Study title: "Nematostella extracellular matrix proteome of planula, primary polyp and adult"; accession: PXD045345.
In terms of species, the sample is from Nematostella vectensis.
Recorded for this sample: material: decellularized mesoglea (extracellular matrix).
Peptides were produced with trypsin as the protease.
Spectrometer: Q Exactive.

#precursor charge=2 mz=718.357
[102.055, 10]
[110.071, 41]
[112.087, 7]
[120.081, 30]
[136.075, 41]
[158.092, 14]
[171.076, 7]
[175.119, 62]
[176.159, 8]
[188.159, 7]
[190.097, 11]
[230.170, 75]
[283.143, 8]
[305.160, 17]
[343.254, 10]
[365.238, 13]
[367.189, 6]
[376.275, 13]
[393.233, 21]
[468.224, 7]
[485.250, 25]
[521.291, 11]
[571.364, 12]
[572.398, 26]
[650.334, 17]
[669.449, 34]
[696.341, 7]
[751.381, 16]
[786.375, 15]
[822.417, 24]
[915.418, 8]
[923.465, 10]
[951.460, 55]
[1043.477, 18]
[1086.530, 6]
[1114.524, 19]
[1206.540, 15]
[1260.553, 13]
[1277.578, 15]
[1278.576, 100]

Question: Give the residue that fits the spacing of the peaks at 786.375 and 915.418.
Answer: The distance between the peaks is 129.043, which fits the residue mass of glutamate (E), 129.043.

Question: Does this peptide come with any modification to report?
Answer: Yes, this peptide has a TMT 6/10/11-plex tag on the N-terminus.

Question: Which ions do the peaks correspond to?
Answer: y1 +R 175.119; y3 +YF 485.250; y6 +TAE 786.375; y7 +E 915.418; y8 +Q 1043.477; b1 +(+229.16)-Y 393.233; b2 +Q 521.291; b3 +E 650.334; b4 +T 751.381; b5 +A 822.417; b6 +E 951.460; b7 +Y 1114.524; y1-NH3 158.092; y2-NH3 305.160; y3-NH3 468.224; a1 365.238; a6 923.465; a7 1086.530; immonium E 102.055; immonium R-NH3 112.087; immonium F 120.081; immonium Y 136.075; tag ion 230.170

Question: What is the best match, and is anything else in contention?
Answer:
1. (+229.16)-YQETAEYFR, probability 0.99

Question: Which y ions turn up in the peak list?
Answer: y1, y3, y6, y7 and y8.

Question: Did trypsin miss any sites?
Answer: There are none.

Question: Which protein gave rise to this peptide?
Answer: Complement component C3 (NvC3-1, B9X080), residues 351 to 359.